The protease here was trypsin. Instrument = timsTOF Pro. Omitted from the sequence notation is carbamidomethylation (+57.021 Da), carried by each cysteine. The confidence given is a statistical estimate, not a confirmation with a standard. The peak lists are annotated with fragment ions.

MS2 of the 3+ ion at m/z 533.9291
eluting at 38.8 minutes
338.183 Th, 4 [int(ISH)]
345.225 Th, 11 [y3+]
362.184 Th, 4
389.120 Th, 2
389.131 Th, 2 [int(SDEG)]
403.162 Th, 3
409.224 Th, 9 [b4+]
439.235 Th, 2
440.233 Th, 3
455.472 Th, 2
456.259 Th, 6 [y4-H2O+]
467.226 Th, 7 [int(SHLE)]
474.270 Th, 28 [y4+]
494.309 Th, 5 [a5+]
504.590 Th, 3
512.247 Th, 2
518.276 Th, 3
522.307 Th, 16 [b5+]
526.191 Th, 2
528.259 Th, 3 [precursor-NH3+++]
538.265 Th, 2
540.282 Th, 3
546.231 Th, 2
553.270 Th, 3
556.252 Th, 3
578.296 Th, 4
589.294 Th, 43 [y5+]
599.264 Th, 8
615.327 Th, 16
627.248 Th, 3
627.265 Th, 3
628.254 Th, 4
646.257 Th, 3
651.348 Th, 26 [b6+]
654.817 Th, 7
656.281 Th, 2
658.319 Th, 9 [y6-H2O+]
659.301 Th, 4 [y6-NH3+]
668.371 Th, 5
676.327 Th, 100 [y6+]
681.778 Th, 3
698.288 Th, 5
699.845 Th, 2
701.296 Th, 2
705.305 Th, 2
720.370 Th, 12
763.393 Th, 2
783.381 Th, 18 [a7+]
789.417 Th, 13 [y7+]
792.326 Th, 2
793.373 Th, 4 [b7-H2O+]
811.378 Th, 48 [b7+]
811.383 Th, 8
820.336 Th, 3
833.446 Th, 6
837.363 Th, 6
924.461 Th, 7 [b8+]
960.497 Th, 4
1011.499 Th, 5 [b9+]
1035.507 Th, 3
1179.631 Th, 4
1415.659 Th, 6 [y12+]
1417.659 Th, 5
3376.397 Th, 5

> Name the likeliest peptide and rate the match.
* AISHLECISDEGIR (confidence 99%)

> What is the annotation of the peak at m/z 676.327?
It is y6+ at m/z 676.327: the last 6 residues (SDEGIR), charge 1+.

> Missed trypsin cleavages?
Count: 0.

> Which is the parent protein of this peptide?
Probable imidazolonepropionase (EDS130_LOCUS4471, A0A814Q5N7, Adineta ricciae), residues 282 to 295.